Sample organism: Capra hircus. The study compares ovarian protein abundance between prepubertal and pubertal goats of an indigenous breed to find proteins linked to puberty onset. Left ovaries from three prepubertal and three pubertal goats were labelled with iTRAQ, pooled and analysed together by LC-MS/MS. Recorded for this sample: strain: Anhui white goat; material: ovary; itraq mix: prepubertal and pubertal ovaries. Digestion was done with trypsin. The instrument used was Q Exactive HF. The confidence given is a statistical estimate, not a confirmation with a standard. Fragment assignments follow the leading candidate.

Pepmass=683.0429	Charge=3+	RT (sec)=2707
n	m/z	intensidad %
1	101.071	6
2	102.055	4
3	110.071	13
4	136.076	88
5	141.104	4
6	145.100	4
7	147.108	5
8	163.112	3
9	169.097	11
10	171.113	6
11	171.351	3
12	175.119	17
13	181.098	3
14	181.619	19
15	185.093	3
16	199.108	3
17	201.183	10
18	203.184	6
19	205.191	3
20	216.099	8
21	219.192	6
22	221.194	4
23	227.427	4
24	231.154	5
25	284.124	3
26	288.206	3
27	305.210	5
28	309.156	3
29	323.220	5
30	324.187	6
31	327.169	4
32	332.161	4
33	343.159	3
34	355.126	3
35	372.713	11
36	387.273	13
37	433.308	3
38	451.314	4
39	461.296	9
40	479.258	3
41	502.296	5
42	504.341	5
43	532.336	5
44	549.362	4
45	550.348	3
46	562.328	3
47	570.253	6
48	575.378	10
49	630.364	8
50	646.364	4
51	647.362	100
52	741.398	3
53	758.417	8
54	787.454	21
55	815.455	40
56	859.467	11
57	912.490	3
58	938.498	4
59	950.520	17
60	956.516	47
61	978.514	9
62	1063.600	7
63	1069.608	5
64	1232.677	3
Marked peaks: none
Proposed peptides: no reliable match
Neutral mass: 2046.107 Da